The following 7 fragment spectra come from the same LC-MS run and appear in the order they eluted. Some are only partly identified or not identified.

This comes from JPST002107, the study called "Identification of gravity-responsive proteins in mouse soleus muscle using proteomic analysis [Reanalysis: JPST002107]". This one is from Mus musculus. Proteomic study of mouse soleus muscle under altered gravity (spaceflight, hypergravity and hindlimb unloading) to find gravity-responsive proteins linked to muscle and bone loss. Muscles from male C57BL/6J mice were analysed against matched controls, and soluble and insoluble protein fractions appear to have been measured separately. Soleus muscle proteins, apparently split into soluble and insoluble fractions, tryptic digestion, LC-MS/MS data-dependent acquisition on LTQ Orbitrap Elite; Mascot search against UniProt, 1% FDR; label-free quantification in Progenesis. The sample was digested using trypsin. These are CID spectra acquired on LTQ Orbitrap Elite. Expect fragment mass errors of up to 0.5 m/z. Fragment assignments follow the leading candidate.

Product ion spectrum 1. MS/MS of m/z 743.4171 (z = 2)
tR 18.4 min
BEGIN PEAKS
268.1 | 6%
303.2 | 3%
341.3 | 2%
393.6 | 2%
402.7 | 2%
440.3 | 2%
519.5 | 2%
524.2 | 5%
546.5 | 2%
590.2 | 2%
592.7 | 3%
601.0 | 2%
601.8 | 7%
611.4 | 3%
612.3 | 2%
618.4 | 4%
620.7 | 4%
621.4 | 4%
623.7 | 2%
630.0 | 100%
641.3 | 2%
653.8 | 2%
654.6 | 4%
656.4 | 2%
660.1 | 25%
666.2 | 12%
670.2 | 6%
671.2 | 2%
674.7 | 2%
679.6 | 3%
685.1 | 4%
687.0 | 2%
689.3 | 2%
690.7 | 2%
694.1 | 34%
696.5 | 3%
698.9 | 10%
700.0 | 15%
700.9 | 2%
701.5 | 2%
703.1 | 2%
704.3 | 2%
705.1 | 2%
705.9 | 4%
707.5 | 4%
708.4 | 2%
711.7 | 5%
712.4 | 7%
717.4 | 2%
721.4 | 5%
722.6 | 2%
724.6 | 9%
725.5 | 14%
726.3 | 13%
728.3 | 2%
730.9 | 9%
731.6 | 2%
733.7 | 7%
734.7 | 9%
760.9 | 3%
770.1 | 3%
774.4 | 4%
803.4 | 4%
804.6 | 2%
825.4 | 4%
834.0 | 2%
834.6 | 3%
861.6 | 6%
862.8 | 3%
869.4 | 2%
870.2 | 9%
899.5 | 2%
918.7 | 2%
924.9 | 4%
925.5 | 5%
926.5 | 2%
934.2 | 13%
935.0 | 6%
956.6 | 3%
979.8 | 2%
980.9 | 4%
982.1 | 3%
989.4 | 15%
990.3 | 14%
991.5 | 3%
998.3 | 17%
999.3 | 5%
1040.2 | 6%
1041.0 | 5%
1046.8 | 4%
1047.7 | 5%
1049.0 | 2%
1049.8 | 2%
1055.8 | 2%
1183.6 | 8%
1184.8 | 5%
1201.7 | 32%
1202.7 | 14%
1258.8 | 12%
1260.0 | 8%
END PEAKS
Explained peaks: nothing assigned
Peptide call: no reliable match

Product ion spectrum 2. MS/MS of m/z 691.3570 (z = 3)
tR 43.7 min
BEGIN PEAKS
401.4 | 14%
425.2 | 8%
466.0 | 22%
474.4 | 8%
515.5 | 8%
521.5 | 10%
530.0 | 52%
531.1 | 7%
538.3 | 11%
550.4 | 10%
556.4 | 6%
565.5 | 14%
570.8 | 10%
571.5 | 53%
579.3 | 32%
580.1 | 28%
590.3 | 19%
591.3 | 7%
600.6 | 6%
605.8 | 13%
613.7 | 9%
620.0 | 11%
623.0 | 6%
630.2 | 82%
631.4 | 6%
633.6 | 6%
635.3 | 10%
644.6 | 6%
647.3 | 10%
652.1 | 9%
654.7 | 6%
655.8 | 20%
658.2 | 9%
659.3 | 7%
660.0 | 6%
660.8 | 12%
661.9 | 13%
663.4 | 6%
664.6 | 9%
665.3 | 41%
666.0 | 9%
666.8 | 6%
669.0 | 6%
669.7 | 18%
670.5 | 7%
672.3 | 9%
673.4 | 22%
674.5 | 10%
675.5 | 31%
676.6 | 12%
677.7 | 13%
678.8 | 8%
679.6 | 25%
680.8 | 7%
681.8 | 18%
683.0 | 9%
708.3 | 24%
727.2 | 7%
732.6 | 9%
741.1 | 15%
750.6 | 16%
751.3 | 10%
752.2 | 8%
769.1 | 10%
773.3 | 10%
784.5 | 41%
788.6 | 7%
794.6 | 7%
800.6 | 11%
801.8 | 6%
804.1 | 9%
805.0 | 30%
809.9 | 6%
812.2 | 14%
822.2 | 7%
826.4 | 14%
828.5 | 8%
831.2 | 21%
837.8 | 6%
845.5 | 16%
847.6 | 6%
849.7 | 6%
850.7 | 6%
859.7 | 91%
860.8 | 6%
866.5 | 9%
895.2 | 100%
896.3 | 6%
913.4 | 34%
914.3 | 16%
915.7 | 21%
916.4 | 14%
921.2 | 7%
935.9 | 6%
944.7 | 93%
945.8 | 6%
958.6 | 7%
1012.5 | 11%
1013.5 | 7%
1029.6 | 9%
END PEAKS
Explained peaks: 784.5 y6, 831.2 y13++, 859.7 y14++, 895.2 y15++, 944.7 y16++, 630.2 y16+++, 673.4 b13++, 866.5 b16++, 773.3 y12++ or b15++
Peptide call: AIVAGDQNVEYKGTVWH[Carbamidomethyl]K (confidence 0.60) or AIVAGDQNVEYKGTVWHK[Carbamidomethyl] (confidence 0.05)

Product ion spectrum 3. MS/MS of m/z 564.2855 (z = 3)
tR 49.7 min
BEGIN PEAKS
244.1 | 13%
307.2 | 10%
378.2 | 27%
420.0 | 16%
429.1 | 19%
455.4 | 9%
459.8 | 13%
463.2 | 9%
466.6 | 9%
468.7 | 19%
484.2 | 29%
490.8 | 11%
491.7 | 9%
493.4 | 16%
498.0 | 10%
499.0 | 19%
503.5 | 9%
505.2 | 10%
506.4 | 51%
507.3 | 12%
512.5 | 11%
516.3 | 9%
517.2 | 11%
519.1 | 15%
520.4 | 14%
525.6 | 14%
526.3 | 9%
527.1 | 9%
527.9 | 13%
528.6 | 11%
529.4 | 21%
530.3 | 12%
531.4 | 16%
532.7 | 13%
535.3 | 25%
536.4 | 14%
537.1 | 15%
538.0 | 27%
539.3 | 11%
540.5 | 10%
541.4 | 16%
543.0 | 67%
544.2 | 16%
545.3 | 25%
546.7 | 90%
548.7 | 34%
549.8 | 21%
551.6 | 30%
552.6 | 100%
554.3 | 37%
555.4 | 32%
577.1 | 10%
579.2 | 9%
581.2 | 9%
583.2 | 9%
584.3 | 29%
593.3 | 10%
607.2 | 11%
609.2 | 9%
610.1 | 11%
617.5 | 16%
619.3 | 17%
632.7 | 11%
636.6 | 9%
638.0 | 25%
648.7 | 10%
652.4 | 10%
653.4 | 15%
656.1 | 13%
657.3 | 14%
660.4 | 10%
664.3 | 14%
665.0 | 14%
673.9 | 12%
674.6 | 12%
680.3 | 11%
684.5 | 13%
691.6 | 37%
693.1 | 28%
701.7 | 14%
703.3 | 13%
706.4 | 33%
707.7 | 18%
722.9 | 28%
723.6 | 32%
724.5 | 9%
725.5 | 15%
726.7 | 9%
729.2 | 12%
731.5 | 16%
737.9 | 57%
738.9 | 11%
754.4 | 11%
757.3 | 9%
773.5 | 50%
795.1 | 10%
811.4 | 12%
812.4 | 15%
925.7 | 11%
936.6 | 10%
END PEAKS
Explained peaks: nothing assigned
Peptide call: none found

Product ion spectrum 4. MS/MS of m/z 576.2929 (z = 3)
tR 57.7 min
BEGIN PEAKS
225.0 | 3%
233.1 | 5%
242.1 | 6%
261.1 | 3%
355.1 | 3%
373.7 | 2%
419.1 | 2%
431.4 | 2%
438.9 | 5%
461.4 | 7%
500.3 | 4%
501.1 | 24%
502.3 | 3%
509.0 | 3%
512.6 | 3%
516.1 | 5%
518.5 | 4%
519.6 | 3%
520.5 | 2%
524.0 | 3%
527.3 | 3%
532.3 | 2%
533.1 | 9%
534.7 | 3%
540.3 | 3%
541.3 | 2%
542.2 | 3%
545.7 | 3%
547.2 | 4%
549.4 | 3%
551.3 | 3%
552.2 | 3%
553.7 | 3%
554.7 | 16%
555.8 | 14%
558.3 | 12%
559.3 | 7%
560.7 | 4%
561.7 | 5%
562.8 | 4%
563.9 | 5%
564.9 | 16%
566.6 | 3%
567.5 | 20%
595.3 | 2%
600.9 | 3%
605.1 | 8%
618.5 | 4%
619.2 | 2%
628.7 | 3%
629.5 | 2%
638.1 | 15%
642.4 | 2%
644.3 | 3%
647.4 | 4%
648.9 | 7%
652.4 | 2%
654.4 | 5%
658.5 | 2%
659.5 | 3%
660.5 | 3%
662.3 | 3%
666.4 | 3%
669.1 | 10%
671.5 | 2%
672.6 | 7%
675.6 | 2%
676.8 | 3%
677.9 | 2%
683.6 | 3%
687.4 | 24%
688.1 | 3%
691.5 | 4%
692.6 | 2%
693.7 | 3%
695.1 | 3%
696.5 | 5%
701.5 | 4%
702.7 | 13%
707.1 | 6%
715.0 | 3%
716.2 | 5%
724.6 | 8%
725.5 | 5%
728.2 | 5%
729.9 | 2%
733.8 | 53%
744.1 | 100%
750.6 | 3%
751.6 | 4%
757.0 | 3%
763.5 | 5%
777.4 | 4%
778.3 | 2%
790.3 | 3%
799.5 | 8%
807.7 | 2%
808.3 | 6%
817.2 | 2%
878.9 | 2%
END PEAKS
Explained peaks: 662.3 y5, 669.1 y11++, 733.8 y12++, 261.1 b2, 702.7 b12++, 533.1 y4 or b9++
Peptide call: FLETFKANLENPM[Oxidation]R selected as M+1 (confidence 0.90)
Backbone bonds with an ion: 4 of 13

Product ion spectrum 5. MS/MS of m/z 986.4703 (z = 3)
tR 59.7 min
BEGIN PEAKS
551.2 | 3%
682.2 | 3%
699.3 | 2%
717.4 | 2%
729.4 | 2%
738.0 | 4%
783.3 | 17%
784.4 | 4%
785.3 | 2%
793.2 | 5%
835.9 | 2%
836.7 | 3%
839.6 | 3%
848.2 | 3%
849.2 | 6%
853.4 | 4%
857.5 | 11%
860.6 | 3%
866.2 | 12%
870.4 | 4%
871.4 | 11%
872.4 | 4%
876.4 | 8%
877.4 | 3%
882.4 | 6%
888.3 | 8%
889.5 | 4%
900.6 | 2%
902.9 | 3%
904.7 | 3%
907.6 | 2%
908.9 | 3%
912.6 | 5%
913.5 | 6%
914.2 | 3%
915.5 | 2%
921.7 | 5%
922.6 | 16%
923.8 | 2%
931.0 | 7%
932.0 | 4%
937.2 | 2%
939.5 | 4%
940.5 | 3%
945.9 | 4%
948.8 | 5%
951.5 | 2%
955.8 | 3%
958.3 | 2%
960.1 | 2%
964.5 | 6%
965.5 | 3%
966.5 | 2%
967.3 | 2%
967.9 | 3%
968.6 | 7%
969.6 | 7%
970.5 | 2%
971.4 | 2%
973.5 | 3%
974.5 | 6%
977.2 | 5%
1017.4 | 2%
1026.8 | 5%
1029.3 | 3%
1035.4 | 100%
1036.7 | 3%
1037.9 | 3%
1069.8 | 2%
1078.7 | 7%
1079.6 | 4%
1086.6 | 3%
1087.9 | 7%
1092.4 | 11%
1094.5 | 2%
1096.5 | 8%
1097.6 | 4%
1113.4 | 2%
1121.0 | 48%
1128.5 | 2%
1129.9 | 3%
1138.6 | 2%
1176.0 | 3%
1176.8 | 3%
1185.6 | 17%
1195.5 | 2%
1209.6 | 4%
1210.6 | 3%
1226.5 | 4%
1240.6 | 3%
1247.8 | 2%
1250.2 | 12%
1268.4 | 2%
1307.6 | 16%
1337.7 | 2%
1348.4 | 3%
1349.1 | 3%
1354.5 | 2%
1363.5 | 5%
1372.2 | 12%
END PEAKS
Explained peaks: 551.2 y5, 682.2 y6, 783.3 y7, 882.4 y8, 1096.5 y10, 1035.4 y18++, 1092.4 y19++, 1121.0 y20++, 1185.6 y21++, 1250.2 y22++, 1307.6 y23++, 1372.2 y24++, 717.4 b6, 888.3 b8, 1113.4 b10, 1226.5 b11, 1354.5 b12, 857.5 y15-H2O++, 871.4 b8-NH3, 784.4 y7 isotope, 872.4 b8-NH3 isotope, 1097.6 y10 isotope
Peptide call: LTEDEEGNPQLQQ[Deamidated]HQLITVTMSSDSR (confidence 0.50) or LTEDEEGNPQLQ[Deamidated]QHQLITVTMSSDSR (confidence 0.15) or LTEDEEGNPQLQQHQ[Deamidated]LITVTMSSDSR (confidence 0.10) or LTEDEEGNPQ[Deamidated]LQQHQLITVTMSSDSR (confidence 0.05)

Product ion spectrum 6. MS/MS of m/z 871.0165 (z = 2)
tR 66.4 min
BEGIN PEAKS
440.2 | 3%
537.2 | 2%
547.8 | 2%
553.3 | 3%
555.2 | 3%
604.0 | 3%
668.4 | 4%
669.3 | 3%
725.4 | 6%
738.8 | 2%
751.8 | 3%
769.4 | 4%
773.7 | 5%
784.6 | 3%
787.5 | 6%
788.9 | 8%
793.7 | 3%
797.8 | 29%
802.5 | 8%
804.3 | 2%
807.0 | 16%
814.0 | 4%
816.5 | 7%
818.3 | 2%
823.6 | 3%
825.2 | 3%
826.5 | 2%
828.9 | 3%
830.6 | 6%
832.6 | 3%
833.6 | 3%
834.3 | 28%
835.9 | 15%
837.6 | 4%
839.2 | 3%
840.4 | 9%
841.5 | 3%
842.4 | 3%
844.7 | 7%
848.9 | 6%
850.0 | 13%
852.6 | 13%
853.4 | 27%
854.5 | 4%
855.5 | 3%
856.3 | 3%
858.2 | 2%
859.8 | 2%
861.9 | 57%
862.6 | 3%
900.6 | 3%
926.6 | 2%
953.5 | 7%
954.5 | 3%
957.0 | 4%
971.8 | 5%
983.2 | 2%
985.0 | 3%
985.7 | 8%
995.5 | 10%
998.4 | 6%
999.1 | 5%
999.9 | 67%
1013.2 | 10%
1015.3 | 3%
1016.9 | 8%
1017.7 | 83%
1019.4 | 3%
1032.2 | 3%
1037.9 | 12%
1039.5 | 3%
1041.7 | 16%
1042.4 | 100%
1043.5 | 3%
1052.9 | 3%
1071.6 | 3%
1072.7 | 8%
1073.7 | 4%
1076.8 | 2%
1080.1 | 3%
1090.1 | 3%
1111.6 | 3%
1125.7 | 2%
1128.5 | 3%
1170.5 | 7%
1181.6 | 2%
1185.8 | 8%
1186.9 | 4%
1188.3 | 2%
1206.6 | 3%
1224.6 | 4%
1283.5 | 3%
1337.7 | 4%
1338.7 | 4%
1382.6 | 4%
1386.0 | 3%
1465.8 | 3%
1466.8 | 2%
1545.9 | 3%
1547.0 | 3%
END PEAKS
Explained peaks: 787.5 y7, 900.6 y8, 1072.7 y10, 1185.8 y11, 1386.0 y13, 1545.9 y14, 555.2 b5, 668.4 b6, 769.4 b7, 840.4 b8, 953.5 b9, 1111.6 b11, 1224.6 b12, 1337.7 b13, 1465.8 b14, 797.8 b15++, 1206.6 b12-H2O, 861.9 precursor-H2O++, 841.5 b8 isotope, 954.5 b9 isotope, 1073.7 y10 isotope, 1186.9 y11 isotope, 1338.7 b13 isotope, 1466.8 b14 isotope, 1547.0 y14 isotope
Peptide call: HGC[Carbamidomethyl]TVLTALGTILKKK selected as M+1 (confidence 0.99)
Backbone bonds with an ion: 12 of 15

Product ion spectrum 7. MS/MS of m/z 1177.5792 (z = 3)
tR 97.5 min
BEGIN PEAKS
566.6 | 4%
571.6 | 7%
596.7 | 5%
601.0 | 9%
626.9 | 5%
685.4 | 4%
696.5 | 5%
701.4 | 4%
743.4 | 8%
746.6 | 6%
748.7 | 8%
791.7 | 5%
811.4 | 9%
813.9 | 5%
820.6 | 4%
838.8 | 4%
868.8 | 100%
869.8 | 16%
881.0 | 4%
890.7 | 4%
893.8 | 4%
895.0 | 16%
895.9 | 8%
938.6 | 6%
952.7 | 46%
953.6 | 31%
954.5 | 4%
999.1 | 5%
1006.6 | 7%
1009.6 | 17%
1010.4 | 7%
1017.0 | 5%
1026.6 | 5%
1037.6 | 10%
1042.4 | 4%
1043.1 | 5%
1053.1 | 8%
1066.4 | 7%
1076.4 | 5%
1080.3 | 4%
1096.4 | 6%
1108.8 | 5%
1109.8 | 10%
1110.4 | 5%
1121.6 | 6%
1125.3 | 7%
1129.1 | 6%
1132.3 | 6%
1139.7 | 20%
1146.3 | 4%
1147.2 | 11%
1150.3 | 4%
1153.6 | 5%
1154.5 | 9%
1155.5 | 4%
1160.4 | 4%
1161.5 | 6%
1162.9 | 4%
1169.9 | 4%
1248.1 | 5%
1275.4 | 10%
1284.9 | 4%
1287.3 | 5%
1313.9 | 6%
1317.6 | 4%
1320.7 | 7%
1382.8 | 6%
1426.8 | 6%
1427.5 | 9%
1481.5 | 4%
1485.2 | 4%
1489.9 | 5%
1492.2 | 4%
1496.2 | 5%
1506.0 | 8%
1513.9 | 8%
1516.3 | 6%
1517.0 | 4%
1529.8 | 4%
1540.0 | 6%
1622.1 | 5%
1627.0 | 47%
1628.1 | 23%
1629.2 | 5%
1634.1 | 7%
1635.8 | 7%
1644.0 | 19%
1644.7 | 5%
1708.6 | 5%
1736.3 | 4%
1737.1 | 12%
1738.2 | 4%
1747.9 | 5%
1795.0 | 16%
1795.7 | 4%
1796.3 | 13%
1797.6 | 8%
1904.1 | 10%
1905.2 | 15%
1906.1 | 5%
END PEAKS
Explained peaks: nothing assigned
Peptide call: no confident match